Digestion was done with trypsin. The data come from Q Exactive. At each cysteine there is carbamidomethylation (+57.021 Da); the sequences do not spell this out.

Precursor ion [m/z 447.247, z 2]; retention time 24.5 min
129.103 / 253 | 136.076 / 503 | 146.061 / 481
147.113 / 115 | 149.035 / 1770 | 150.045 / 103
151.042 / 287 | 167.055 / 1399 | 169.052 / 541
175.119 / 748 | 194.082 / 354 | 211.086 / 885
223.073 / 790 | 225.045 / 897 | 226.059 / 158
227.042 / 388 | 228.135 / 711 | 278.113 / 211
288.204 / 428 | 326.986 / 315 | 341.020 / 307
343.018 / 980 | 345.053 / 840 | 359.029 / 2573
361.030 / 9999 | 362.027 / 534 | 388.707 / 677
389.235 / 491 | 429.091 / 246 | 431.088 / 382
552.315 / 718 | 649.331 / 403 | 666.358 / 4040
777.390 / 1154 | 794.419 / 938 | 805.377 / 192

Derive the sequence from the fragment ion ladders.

The precursor sits at m/z 447.247 with charge 2+, so the neutral mass is 892.479 Da.

We read the y series from the C-terminus, starting from water plus a proton (19.018):
y1 175.119: +156.101 = R
y2 288.204: +113.085 = L/I
y4 552.315: +264.111 = perhaps T + Y (order unknown)
y5 666.358: +114.043 = N
y6 794.419: +128.061 = Q
Taking the last y ion from MH+ leaves 99.07 = V

Together the steps give VQN[gap 264.111]LR, with each open stretch written as its mass. I and L are not distinguished.

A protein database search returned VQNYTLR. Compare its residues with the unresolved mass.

YT weighs 264.111, for the gap of 264.111.
The peptide's calculated mass is 892.477 Da.

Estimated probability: 99%
What each peak is:
- immonium Y, 136.076
- y1, 175.119
- b2, 228.135
- y2, 288.204
- y6-H2O(2+), 388.707
- y4, 552.315
- y5-NH3, 649.331
- y5, 666.358
- y6-NH3, 777.390
- y6, 794.419